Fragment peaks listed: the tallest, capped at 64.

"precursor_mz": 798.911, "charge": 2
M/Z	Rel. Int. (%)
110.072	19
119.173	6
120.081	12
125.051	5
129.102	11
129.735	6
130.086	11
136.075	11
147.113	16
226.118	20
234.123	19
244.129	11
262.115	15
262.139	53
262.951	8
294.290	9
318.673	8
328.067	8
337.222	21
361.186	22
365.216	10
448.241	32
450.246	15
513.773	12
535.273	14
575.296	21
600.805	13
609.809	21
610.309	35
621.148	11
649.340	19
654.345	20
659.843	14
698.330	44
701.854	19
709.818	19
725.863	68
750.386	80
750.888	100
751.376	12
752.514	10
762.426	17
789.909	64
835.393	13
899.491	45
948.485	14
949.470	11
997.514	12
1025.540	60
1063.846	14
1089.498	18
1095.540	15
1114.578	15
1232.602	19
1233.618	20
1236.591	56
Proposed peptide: PPGIHFLHYSSVDK 99%
Modified residues: none | Matched intensity: 64% | Bond coverage: 11 of 13 | Protein: Protein AAR2 homolog (AAR2, Q9Y312) | Taxon: Homo sapiens | Neutral mass: 1595.807 Da
Labelled peaks:
mz,ion
147.113,y1
262.139,y2
448.241,y4
535.273,y5
698.330,y6
835.393,y7
948.485,y8
1095.540,y9
1232.602,y10
701.854,y12²⁺
750.386,y13²⁺
365.216,b4
649.340,b6
762.426,b7
899.491,b8
450.246,b8²⁺
575.296,b10²⁺
725.863,b13²⁺
129.102,y1-H2O
130.086,y1-NH3
244.129,y2-H2O
234.123,b3-H2O
609.809,b11-H2O²⁺
337.222,a4
789.909,p-H2O²⁺
110.072,imm H
120.081,imm F
136.075,imm Y
750.888,y13²⁺ M+1

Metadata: This sample is of Homo sapiens origin. The experiment used HCD for fragmentation.